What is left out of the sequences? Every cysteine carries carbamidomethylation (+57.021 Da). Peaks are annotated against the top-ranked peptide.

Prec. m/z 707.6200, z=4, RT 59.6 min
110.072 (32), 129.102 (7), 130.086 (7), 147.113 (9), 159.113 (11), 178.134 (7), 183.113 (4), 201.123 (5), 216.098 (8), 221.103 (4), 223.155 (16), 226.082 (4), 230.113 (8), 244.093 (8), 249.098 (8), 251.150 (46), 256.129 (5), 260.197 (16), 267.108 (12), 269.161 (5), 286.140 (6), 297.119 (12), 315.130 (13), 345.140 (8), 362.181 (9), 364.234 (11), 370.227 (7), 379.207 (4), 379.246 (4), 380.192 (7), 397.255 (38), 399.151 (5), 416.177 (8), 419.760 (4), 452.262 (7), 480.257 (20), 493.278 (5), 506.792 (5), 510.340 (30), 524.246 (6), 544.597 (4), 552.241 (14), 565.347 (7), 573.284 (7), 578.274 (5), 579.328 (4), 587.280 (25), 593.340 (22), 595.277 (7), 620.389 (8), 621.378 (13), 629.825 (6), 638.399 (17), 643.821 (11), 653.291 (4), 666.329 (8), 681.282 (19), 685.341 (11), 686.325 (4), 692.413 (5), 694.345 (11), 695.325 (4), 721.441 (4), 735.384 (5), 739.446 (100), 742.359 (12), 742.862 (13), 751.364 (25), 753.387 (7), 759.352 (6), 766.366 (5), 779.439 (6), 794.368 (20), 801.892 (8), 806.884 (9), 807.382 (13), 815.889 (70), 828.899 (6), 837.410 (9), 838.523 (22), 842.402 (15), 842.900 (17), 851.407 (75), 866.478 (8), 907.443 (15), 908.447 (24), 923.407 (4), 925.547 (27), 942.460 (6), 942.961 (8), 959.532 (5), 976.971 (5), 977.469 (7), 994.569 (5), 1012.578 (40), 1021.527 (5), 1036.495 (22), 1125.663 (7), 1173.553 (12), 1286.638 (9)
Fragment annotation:
mz,ion
147.11,y1 +K
260.20,y2 +L
397.26,y3 +H
510.34,y4 +L
638.40,y5 +Q
739.45,y6 +T
370.23,y6^2+
419.76,y7^2+ +V
925.55,y8 +S
1012.58,y9 +S
506.79,y9^2+
1125.66,y10 +L
286.14,b3 +LGD
552.24,b5 +EH
681.28,b6 +E
794.37,b7 +L
907.44,b8 +L
1036.50,b9 +E
1173.55,b10 +H
587.28,b10^2+
1286.64,b11 +L
643.82,b11^2+
694.35,b12^2+ +T
751.36,b13^2+ +N
815.89,b14^2+ +E
851.41,b15^2+ +A
129.10,y1-H2O
130.09,y1-NH3
379.25,y3-H2O
621.38,y5-NH3
721.44,y6-H2O
994.57,y9-H2O
578.27,b10-H2O^2+
685.34,b12-H2O^2+
742.36,b13-H2O^2+
806.88,b14-H2O^2+
807.38,b14-NH3^2+
842.40,b15-H2O^2+
842.90,b15-NH3^2+
942.46,b17-H2O^2+
942.96,b17-NH3^2+
524.25,a5
653.29,a6
183.11,internal-LS-H2O
201.12,internal-LS
216.10,internal-TN
223.16,internal-HL-CO
226.08,internal-NE-H2O
230.11,internal-TQ
244.09,internal-NE
249.10,internal-EH-H2O
251.15,internal-HL
267.11,internal-EH
297.12,internal-NEA-H2O
315.13,internal-NEA
345.14,internal-TNE
362.18,internal-HEL-H2O
364.23,internal-LHL
379.21,internal-QLH
380.19,internal-HEL
416.18,internal-TNEA
480.26,internal-TQLH
493.28,internal-HELL
110.07,imm H
742.86,b13-H2O^2+ isotope
908.45,b8 isotope
Interpretation: LGDEHELLEHLTNEALSSVTQLHLK isolated at M+1
Estimated probability: 0.90
PTMs: none
Molecular formula: C123H200N34O42
Matched intensity: 82%
Backbone bonds with an ion: 21 of 24
Protein's organism: Homo sapiens

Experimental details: Derived from Homo sapiens. The proteins were cleaved with trypsin. Ion dissociation was performed by HCD.